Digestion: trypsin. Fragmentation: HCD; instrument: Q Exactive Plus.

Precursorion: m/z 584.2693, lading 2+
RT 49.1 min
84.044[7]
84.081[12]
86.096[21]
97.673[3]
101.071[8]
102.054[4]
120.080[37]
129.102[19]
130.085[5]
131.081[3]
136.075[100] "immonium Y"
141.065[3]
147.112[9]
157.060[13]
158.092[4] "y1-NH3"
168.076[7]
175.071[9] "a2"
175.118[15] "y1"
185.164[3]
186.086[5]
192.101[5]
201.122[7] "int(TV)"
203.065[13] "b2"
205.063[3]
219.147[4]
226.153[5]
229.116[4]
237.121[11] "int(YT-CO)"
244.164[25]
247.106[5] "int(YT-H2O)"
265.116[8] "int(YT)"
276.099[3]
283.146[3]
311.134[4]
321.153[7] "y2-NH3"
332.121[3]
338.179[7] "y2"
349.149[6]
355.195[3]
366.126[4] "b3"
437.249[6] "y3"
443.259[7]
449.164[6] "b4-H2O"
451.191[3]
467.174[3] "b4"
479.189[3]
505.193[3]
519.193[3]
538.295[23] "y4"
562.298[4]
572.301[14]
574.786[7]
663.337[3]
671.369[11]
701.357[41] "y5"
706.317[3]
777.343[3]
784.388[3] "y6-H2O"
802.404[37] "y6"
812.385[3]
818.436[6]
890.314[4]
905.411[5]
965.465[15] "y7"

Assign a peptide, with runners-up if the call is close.
- SDYTYTVYR (0.99)

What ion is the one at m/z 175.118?
m/z 175.118 is labelled y1, which refers to the last residue (R), charge 1+.

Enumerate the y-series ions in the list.
y1, y2, y3, y4, y5, y6 and y7.

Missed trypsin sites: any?
No site was missed.